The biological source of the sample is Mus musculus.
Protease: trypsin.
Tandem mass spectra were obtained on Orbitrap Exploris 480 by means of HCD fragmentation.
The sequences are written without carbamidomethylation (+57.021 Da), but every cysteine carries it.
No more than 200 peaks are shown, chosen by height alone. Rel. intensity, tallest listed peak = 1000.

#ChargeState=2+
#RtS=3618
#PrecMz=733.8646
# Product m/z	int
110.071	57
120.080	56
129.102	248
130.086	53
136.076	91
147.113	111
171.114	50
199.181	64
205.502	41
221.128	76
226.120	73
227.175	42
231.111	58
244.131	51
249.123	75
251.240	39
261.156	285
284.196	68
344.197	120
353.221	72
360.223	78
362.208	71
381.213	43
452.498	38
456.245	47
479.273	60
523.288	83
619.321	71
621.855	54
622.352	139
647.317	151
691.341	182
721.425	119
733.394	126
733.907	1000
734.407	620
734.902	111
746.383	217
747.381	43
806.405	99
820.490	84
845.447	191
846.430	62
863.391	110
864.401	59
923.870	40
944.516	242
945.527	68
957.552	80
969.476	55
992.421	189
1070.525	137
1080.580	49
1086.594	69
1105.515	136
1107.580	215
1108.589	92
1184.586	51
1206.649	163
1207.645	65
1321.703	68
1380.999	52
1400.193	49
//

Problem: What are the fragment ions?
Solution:
- 147.113: y1 +K
- 691.341: y6
- 863.391: y8 +GD
- 992.421: y9 +E
- 1105.515: y10 +L
- 249.123: b2 +FT
- 362.208: b3 +I
- 129.102: y1-H2O
- 130.086: y1-NH3
- 231.111: b2-H2O
- 344.197: b3-H2O
- 221.128: a2
- 120.080: F immonium
- 864.401: y8 M+1

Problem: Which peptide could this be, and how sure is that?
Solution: FTILEGDPDGQFK (prob. 99%)

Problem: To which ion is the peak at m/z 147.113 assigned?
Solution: m/z 147.113: y1, the last residue (K), charge 1+.

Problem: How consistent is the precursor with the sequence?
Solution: Calculated m/z: 733.8617; error: +3.9 ppm.

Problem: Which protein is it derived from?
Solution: Cadherin-15 (Cdh15, P33146), residues 297 to 309.